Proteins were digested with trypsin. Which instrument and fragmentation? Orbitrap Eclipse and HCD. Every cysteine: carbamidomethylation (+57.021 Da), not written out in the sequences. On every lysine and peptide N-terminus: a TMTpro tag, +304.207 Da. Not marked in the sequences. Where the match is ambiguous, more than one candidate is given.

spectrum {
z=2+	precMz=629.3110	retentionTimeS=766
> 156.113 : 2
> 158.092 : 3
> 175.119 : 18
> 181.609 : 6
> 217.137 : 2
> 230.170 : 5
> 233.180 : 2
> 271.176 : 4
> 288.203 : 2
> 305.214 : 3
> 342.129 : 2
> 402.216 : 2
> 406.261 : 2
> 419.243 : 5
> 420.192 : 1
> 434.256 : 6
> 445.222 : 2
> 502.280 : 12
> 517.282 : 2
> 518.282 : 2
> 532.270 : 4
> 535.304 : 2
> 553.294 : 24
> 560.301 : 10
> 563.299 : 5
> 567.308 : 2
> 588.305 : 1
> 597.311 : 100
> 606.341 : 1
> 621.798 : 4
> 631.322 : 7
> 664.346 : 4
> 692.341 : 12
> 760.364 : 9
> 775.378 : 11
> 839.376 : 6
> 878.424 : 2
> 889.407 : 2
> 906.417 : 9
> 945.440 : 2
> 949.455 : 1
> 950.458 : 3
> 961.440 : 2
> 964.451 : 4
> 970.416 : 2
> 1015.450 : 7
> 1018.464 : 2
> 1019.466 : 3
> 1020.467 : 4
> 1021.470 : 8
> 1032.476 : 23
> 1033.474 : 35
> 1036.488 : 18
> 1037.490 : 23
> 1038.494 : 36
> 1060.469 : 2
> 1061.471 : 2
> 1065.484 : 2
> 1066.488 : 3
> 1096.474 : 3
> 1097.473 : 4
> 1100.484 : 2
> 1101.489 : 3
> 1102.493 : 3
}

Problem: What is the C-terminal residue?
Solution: Arginine, written R.

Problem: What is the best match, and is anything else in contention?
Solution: EEEM[+15.9949]MIR - almost certain, 99%

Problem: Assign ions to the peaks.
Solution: 158.092: y1-NH3; 175.119: y1; 271.176: y2-NH3; 288.203: y2; 305.214: cleaved tag; 402.216: y3-NH3; 406.261: a1; 419.243: y3; 434.256: b1; 502.280: y4-CH4SO; 535.304: a2; 563.299: b2; 597.311: parent-CH4SO++; 631.322: y5-CH4SO; 664.346: a3; 692.341: b3; 760.364: y6-CH4SO; 775.378: b4-CH4SO; 839.376: b4; 906.417: b5-CH4SO; 970.416: b5; 1065.484: b6-H2O; 1066.488: b6-H2O isotope

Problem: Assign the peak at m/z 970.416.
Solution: Peak m/z 970.416 -> b5: the first 5 residues (EEEMM), charge 1+.

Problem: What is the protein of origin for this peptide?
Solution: Splicing factor, proline- and glutamine-rich (SFPQ, P23246), residues 575 to 581.

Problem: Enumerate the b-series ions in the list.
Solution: b1, b2, b3, b4 and b5.